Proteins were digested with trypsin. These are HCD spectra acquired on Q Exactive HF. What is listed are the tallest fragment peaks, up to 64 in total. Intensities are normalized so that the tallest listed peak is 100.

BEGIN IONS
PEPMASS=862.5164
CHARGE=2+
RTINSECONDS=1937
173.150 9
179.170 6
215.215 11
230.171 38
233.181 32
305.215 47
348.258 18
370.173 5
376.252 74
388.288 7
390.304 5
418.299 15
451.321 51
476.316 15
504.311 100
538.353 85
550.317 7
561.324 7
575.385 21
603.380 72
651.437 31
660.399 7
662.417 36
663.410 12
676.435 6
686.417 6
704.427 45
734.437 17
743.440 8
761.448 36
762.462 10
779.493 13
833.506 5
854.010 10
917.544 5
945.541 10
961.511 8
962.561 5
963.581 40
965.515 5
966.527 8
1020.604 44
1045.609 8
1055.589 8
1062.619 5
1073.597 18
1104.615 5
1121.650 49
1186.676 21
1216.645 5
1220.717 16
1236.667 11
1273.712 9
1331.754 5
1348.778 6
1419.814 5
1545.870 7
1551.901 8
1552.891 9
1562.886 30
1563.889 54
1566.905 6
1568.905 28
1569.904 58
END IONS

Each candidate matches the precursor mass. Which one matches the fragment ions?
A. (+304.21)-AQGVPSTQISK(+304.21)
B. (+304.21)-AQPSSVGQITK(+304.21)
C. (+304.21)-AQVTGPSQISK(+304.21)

It is C, (+304.21)-AQVTGPSQISK(+304.21).

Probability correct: 99%
Peak annotations:
- cleaved tag, 305.215
- a1, 348.258
- int. GPSQ, 370.173
- b1, 376.252
- y1, 451.321
- a2, 476.316
- b2, 504.311
- y2, 538.353
- y8++, 561.324
- a3, 575.385
- b3, 603.380
- y3, 651.437
- a4, 676.435
- b4-H2O, 686.417
- b4, 704.427
- b5-H2O, 743.440
- b5, 761.448
- y4, 779.493
- a7, 917.544
- b7, 945.541
- y6, 963.581
- y7, 1020.604
- b8-H2O, 1055.589
- b8, 1073.597
- y8-NH3, 1104.615
- y8, 1121.650
- b9, 1186.676
- y9, 1220.717
- b10, 1273.712
- y10-NH3, 1331.754
- y10, 1348.778